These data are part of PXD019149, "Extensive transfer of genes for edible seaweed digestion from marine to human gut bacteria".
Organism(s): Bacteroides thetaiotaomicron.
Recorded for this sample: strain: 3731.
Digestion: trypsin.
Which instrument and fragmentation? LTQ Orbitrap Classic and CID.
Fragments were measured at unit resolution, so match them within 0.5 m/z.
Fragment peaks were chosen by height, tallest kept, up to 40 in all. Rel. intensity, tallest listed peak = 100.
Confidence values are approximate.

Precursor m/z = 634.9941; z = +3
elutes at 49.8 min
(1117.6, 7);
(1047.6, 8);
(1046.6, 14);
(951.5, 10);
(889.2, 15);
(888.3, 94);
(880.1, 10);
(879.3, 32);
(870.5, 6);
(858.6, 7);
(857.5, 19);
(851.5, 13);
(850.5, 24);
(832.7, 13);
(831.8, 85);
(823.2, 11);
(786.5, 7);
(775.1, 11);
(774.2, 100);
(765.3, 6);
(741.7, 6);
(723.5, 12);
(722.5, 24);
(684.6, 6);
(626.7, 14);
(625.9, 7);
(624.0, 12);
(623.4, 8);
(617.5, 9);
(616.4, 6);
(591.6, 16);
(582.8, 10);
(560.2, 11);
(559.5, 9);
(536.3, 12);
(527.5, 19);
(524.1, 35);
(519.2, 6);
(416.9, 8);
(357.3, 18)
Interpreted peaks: {"357.3": "b3", "524.1": "y8^2+", "527.5": "b10^2+", "536.3": "y4", "559.5": "y9^2+", "591.6": "b11^2+", "684.6": "b12^2+", "722.5": "y5", "723.5": "y5 13C", "741.7": "b13^2+", "774.2": "y13^2+", "786.5": "b7", "831.8": "y14^2+", "850.5": "y6", "851.5": "y6 13C", "857.5": "b8", "858.6": "b8 13C", "879.3": "b15^2+", "888.3": "y15^2+", "1046.6": "y8", "1047.6": "y8 13C", "1117.6": "y9"}
Suggested sequence: KLN[Deamidated]GKEDAPVQWNFQK
Assignment confidence: probable, 95%
Modified residues: deamidation on N3
Calculated mass: 1901.9636 Da
Error: -1.6 ppm
Matched intensity: 77%
Backbone bonds with an ion: 10 of 15
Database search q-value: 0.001
Measured neutral mass: 1901.960 Da